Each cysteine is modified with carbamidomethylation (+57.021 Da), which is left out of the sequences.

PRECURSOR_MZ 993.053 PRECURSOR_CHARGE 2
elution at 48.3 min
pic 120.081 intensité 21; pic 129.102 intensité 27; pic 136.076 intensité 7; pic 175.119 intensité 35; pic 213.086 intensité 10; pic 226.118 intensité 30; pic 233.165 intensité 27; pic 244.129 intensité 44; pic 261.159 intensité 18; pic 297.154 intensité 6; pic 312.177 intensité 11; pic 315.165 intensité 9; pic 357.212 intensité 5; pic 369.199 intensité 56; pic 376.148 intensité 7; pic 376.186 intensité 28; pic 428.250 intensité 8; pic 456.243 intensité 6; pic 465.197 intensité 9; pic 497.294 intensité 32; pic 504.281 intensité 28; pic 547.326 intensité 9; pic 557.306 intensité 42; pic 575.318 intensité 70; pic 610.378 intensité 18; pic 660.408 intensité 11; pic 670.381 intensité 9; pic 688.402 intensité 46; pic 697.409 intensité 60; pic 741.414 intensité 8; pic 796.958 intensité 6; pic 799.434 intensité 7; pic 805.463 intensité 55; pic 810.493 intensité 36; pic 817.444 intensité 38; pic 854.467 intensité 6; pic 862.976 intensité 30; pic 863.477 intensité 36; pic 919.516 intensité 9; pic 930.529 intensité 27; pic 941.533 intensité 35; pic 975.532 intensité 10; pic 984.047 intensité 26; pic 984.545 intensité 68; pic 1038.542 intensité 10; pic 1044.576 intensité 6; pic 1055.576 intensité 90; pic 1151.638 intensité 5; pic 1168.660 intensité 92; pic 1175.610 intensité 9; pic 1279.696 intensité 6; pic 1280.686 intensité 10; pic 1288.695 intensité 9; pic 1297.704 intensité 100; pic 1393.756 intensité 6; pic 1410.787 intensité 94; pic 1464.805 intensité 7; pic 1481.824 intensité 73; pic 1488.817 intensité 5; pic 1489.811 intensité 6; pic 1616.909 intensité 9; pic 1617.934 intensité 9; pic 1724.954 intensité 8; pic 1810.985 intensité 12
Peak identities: 120.08 is Imm-F; 175.12 is y1; 233.17 is a2; 244.13 is int. DK; 261.16 is b2; 312.18 is y2; 315.17 is int. DKA; 357.21 is int. LDK; 369.20 is y3; 376.19 is b3; 428.25 is int. LDKA; 497.29 is y4; 504.28 is b4; 547.33 is a5; 557.31 is b5-H2O; 575.32 is b5; 610.38 is y5; 660.41 is a6; 688.40 is b6; 697.41 is y6; 741.41 is y13^2; 799.43 is b7-H2O; 805.46 is y14^2; 810.49 is y7; 817.44 is b7; 854.47 is y15-NH3^2; 862.98 is y15^2; 863.48 is y15^2 M+1; 919.52 is y16^2; 930.53 is b8; 941.53 is y8; 984.05 is precursor-H2O^2; 984.55 is precursor-NH3^2; 1038.54 is y9-NH3; 1044.58 is b9; 1055.58 is y9; 1151.64 is y10-NH3; 1168.66 is y10; 1175.61 is b10; 1279.70 is y11-H2O; 1280.69 is y11-NH3; 1288.70 is b11; 1297.70 is y11; 1393.76 is y12-NH3; 1410.79 is y12; 1464.81 is y13-NH3; 1481.82 is y13; 1488.82 is b13; 1489.81 is b13 M+1; 1616.91 is b14; 1724.95 is y15; 1810.99 is b16
Best hit: FLDKALELNMLSLKGHR, near certain, 99%
Chemical formula: C89H149N25O24S; Explained intensity: 92%; Cleavages seen: 16 of 16; Protein's organism: Homo sapiens

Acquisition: Derived from Homo sapiens. Digestion: trypsin. Fragmented using HCD.